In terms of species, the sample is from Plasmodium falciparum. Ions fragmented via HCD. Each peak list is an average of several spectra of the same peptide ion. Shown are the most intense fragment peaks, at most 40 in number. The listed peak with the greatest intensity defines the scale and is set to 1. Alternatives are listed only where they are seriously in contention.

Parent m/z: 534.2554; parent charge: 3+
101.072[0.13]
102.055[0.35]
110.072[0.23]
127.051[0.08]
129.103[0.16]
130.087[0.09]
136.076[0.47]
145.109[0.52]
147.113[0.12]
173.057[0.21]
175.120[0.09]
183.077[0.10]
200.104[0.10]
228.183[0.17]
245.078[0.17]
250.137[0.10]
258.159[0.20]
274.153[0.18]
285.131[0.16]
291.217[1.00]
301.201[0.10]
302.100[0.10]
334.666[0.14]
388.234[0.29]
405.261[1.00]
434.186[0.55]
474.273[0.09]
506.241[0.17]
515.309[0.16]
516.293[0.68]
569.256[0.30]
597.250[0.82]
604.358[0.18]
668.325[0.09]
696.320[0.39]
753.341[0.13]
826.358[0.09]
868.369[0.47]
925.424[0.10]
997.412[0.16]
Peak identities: 291.217 = y1 +K[iTRAQ4plex]; 405.261 = y2 +N; 604.358 = y4 +AQ; 274.153 = b1 +[iTRAQ4plex]-E; 434.186 = b2 +C[Carbamidomethyl]; 597.250 = b3 +Y; 696.320 = b4 +V; 753.341 = b5 +G; 868.369 = b6 +D; 997.412 = b7 +E; 388.234 = y2-NH3; 515.309 = y3-H2O; 516.293 = y3-NH3; 569.256 = a3; 668.325 = a4; 173.057 = int. GD; 200.104 = int. AQ; 245.078 = int. DE; 302.100 = int. GDE; 101.072 = Q immonium; 102.055 = E immonium; 136.076 = Y immonium; 145.109 = whole tag
Interpretation: [iTRAQ4plex]-EC[Carbamidomethyl]YVGDEAQNK[iTRAQ4plex]
Match confidence: 99%
Mods: an iTRAQ 4-plex tag on the N-terminus, carbamidomethylation on C2 and an iTRAQ 4-plex tag on K11
Backbone bonds with an ion: 9 of 10
Taxon: Plasmodium falciparum